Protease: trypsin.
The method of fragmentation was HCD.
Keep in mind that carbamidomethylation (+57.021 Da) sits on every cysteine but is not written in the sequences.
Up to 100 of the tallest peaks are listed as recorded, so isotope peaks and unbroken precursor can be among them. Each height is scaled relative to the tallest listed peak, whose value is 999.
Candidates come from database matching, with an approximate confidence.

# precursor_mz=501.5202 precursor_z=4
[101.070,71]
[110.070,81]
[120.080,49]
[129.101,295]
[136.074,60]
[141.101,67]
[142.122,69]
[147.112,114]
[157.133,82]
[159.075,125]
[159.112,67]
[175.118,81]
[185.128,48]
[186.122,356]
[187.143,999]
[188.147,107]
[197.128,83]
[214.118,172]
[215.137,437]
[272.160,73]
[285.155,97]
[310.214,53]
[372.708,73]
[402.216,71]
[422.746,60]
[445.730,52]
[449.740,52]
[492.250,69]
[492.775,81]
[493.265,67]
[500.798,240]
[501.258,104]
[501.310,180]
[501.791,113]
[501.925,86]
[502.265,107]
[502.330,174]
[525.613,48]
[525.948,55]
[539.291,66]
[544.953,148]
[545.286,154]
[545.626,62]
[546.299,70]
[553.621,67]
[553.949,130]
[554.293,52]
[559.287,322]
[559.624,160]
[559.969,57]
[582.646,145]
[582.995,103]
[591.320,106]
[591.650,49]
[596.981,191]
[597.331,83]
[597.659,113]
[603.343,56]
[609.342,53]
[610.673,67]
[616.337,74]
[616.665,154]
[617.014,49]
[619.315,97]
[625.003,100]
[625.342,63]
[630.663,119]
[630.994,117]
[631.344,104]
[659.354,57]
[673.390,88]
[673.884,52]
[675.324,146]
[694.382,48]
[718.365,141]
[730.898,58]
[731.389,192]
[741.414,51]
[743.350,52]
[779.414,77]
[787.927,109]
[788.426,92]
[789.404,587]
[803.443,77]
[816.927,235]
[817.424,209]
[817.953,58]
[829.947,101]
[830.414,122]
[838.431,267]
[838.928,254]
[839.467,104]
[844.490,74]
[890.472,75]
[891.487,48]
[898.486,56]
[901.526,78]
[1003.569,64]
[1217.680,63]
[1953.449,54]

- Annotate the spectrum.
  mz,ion
175.118,y1+
187.143,a2+
188.147,a2+ M+1
197.128,b2-H2O+
215.137,b2+
310.214,b3-H2O+
402.216,y6++
445.730,y7++
492.250,b9-NH3++
493.265,y8-H2O++
525.613,y13+++
525.948,y13+++ M+1
559.287,y14+++
559.624,y14+++ M+1
596.981,y15+++
630.663,y16+++
630.994,y16+++ M+1
675.324,y5+
838.431,y14++
838.928,y14++ M+1
890.472,y7+

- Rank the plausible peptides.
  ITITN(deam)DKGRLSKEEIER
Chance of being right: 0.98

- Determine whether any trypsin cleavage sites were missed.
  Yes; the enzyme missed 3, after K7, R9 and K12.

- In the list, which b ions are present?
  b2.